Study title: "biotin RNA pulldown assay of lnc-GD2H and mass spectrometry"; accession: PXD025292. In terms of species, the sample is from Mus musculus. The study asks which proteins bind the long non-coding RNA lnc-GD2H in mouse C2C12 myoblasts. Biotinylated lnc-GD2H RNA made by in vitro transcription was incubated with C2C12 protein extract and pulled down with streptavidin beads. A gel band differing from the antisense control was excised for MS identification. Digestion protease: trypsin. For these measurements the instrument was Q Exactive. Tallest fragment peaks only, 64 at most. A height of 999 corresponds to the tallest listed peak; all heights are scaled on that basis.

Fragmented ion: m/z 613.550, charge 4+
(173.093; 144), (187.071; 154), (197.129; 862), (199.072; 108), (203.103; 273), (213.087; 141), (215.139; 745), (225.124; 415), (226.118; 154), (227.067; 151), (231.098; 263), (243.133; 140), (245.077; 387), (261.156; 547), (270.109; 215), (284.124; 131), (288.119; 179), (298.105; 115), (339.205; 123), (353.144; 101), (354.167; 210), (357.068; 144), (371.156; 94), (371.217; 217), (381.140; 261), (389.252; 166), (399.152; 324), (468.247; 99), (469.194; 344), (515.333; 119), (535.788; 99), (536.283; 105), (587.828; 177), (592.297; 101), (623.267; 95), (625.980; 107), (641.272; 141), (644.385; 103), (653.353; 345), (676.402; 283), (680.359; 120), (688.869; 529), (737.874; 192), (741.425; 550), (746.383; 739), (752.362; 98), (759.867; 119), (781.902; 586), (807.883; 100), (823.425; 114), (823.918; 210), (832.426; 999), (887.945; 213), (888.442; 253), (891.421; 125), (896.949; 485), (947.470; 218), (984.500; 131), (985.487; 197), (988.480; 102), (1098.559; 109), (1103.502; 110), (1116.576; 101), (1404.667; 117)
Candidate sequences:
  ELEDATETADAMNREVSSLKNK, 99%
Theoretical neutral mass: 2450.1595 Da; Intensity explained: 71%; Bonds covered: 13 of 21; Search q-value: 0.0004; Protein's organism: Mus musculus; Order taken from the database: E1-L2, E3-A5, N13-V16, S18-L19, N21-K22
Interpreted peaks:
(173.093; 144) = AT internal, (187.071; 154) = DA internal, (197.129; 862) = y5³⁺, (199.072; 108) = ?, (203.103; 273) = TE-CO internal, (213.087; 141) = TE-H2O internal, (215.139; 745) = a2, (225.124; 415) = b2-H2O, (226.118; 154) = ?, (227.067; 151) = ED-H2O internal, (231.098; 263) = TE internal, (243.133; 140) = b2, (245.077; 387) = ED internal, (261.156; 547) = y2, (270.109; 215) = DAT-H2O internal, (284.124; 131) = ?, (288.119; 179) = DAT internal, (298.105; 115) = ?, (339.205; 123) = ?, (353.144; 101) = ?, (354.167; 210) = b3-H2O, (357.068; 144) = ?, (371.156; 94) = ?, (371.217; 217) = ?, (381.140; 261) = ?, (389.252; 166) = y3, (399.152; 324) = ?, (468.247; 99) = ?, (469.194; 344) = b4-H2O, (515.333; 119) = ?, (535.788; 99) = ?, (536.283; 105) = ?, (587.828; 177) = y10²⁺, (592.297; 101) = ?, (623.267; 95) = ?, (625.980; 107) = ?, (641.272; 141) = b6-H2O, (644.385; 103) = ?, (653.353; 345) = y11²⁺, (676.402; 283) = y6, (680.359; 120) = y12-NH3²⁺, (688.869; 529) = y12²⁺, (737.874; 192) = y13-NH3²⁺, (741.425; 550) = ?, (746.383; 739) = y13²⁺, (752.362; 98) = ?, (759.867; 119) = ?, (781.902; 586) = y14²⁺, (807.883; 100) = ?, (823.425; 114) = y15-H2O²⁺, (823.918; 210) = y15-NH3²⁺, (832.426; 999) = y15²⁺, (887.945; 213) = y16-H2O²⁺, (888.442; 253) = y16-NH3²⁺, (891.421; 125) = ?, (896.949; 485) = y16²⁺, (947.470; 218) = y17²⁺, (984.500; 131) = ?, (985.487; 197) = ?, (988.480; 102) = ?, (1098.559; 109) = ?, (1103.502; 110) = ?, (1116.576; 101) = ?, (1404.667; 117) = ?